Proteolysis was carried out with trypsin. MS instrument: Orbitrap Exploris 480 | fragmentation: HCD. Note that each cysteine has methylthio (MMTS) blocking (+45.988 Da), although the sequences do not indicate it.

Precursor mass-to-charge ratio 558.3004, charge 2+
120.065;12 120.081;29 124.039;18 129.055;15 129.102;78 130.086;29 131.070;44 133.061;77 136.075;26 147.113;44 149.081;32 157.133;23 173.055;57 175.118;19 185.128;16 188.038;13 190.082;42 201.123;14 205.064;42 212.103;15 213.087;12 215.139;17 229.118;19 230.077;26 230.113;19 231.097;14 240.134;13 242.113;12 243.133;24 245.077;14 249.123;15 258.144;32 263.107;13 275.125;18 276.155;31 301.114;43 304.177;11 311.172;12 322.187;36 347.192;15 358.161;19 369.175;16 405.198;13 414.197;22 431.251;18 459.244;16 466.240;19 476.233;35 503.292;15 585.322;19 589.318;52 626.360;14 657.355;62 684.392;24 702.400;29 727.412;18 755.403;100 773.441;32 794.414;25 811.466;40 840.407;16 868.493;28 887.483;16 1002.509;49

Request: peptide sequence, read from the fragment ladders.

Precursor at m/z 558.3004 and 2+, hence neutral mass 1114.586 Da.

Take water plus a proton (19.018) as the start and read the y series from the C-terminus:
y1 147.113: +128.095 = K
y2 276.155: +129.042 = E
y3 405.198: +129.043 = E
y4 476.233: +71.035 = A
y5 589.318: +113.085 = L/I
y6 702.400: +113.082 = L/I
y7 773.441: +71.041 = A
y8 887.483: +114.042 = N
y9 1002.509: +115.026 = possibly D
Beyond the last y ion, up to the whole peptide (MH+): 113.08 = L/I

b ions, from the N-terminus, starting at a proton (1.007):
b2 229.118: +228.111 = a gap that fits D + L/I, or E + V, or M + P (order open)
b4 414.197: +185.079 = a gap that fits A + N, or G + Q (order open)

Result: L{115.026}NALLAEEK, incomplete where a mass is shown. Mass does not tell L from I, so L stands for either.

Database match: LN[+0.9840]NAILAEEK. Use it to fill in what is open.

115.026: N[+0.9840], 115.027 by calculation
The peptide's calculated mass is 1114.587 Da.

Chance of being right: 99%
Labelled peaks: 129.102 (y1-H2O) | 130.086 (y1-NH3) | 147.113 (y1) | 201.123 (a2) | 229.118 (b2) | 258.144 (y2-H2O) | 276.155 (y2) | 301.114 (int(N[+0.9840]NA)) | 405.198 (y3) | 414.197 (b4) | 476.233 (y4) | 589.318 (y5) | 684.392 (y6-H2O) | 702.400 (y6) | 773.441 (y7) | 887.483 (y8) | 1002.509 (y9)